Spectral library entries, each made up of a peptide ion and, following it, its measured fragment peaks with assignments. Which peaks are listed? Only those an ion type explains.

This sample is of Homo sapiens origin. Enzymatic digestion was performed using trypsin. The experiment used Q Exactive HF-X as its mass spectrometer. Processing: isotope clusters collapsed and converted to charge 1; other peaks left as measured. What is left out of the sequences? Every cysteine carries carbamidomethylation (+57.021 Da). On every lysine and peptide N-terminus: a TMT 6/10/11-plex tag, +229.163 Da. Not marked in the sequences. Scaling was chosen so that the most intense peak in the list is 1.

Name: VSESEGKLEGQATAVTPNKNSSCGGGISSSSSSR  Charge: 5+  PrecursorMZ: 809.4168
102.055|0.034 [imm E];175.119|0.050 [y1];186.088|0.048 [int GQ]
201.124|0.049 [int VT];230.171|0.184 [tag ion];272.161|0.032 [int TAV]
329.239|0.053 [b1];436.216|0.034 [y4];523.249|0.053 [y5]
545.314|0.049 [b3];569.362|0.035 [int PNK];610.280|0.086 [y6]
632.347|0.033 [b4];697.313|0.291 [y7];761.389|0.038 [b5]
867.419|0.032 [y9];924.439|0.034 [y10];981.462|0.104 [y11]
1141.494|0.042 [y12];1157.659|0.049 [b7-H2O];1175.671|0.340 [b7]
1270.744|0.038 [b8-H2O];1288.755|0.306 [b8];1389.804|0.034 [a9]
1399.786|0.054 [b9-H2O];1417.798|0.500 [b9];1474.819|0.167 [b10]
1574.887|0.097 [a11];1602.879|0.390 [b11];1645.922|0.037 [a12]
1673.915|0.361 [b12];1746.969|0.032 [a13];1756.954|0.229 [b13-H2O]
1774.964|0.297 [b13];1786.858|0.048 [y16];1818.008|0.051 [a14]
1827.988|0.131 [b14-H2O];1846.001|0.365 [b14];1900.905|0.071 [y17]
1945.070|0.140 [b15];1980.936|0.120 [y18-NH3];1997.956|1.000 [y18]
2028.108|0.033 [b16-H2O];2046.117|0.118 [b16];2099.002|0.260 [y19]
2198.072|0.123 [y20];2269.108|0.066 [y21];3216.657|0.034 [b26-NH3]
Conf.: 99%